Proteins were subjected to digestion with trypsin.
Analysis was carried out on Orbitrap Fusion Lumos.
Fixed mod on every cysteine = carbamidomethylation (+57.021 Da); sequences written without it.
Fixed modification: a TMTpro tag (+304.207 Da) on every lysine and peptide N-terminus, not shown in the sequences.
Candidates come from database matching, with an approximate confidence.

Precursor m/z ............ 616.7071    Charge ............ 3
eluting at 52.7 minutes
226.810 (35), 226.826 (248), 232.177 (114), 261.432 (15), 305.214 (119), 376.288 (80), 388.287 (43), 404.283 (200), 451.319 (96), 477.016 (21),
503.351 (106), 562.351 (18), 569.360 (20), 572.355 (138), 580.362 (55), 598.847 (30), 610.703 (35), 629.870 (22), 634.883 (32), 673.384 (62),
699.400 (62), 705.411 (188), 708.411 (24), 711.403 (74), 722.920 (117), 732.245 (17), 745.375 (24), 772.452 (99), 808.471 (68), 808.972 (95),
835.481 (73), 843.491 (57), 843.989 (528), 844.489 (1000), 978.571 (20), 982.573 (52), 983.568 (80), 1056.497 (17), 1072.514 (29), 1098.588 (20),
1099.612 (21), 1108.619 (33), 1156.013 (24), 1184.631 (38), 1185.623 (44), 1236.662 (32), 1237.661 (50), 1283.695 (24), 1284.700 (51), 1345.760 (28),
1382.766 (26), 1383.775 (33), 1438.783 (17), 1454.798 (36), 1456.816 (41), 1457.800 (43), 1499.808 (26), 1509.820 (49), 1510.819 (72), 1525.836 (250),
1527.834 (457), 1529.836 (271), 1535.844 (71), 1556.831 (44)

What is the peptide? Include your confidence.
{"VVSDKMEK": 0.99}

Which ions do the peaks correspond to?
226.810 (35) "?", 226.826 (248) "?", 232.177 (114) "?", 261.432 (15) "?", 305.214 (119) "intact tag", 376.288 (80) "a1+", 388.287 (43) "?", 404.283 (200) "b1+", 451.319 (96) "y1+", 477.016 (21) "?",
503.351 (106) "b2+", 562.351 (18) "y2-H2O+", 569.360 (20) "b5++", 572.355 (138) "y4++", 580.362 (55) "y2+", 598.847 (30) "?", 610.703 (35) "parent-H2O+++", 629.870 (22) "y5++", 634.883 (32) "b6++", 673.384 (62) "y6++",
699.400 (62) "b7++", 705.411 (188) "b4+", 708.411 (24) "?", 711.403 (74) "y3+", 722.920 (117) "y7++", 732.245 (17) "?", 745.375 (24) "?", 772.452 (99) "?", 808.471 (68) "?", 808.972 (95) "?",
835.481 (73) "?", 843.491 (57) "?", 843.989 (528) "?", 844.489 (1000) "?", 978.571 (20) "?", 982.573 (52) "?", 983.568 (80) "?", 1056.497 (17) "?", 1072.514 (29) "?", 1098.588 (20) "?",
1099.612 (21) "?", 1108.619 (33) "?", 1156.013 (24) "?", 1184.631 (38) "?", 1185.623 (44) "?", 1236.662 (32) "?", 1237.661 (50) "?", 1283.695 (24) "?", 1284.700 (51) "?", 1345.760 (28) "y6+",
1382.766 (26) "?", 1383.775 (33) "?", 1438.783 (17) "?", 1454.798 (36) "?", 1456.816 (41) "?", 1457.800 (43) "?", 1499.808 (26) "?", 1509.820 (49) "?", 1510.819 (72) "?", 1525.836 (250) "?",
1527.834 (457) "?", 1529.836 (271) "?", 1535.844 (71) "?", 1556.831 (44) "?"

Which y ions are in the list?
y1, y2, y3, y4, y5, y6 and y7.